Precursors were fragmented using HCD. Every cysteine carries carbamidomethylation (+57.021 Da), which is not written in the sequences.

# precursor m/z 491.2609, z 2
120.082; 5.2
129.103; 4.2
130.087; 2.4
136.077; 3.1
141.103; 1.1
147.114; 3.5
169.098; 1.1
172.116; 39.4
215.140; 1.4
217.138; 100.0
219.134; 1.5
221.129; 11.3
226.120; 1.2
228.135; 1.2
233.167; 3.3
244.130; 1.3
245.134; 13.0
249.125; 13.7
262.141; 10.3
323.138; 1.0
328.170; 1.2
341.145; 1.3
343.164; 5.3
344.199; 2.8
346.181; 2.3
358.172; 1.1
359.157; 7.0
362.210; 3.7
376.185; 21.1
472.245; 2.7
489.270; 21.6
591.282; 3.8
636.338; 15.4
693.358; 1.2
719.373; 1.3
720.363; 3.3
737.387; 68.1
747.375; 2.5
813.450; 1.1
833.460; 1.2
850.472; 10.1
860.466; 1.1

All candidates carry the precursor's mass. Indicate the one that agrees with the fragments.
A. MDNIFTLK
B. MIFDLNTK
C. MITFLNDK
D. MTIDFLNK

C.

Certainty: very high
Peaks accounted for: imm F 120.08 | y1-H2O 129.10 | y1-NH3 130.09 | y1 147.11 | IT internal 215.14 | a2 217.14 | TF-CO internal 221.13 | LN internal 228.14 | y2-H2O 244.13 | b2 245.13 | TF internal 249.13 | y2 262.14 | b3-H2O 328.17 | LND internal 343.16 | ITF-H2O internal 344.20 | b3 346.18 | y3-H2O 358.17 | y3-NH3 359.16 | ITF internal 362.21 | y3 376.19 | y4-NH3 472.25 | y4 489.27 | y5 636.34 | y6-H2O 719.37 | y6-NH3 720.36 | y6 737.39 | y7 850.47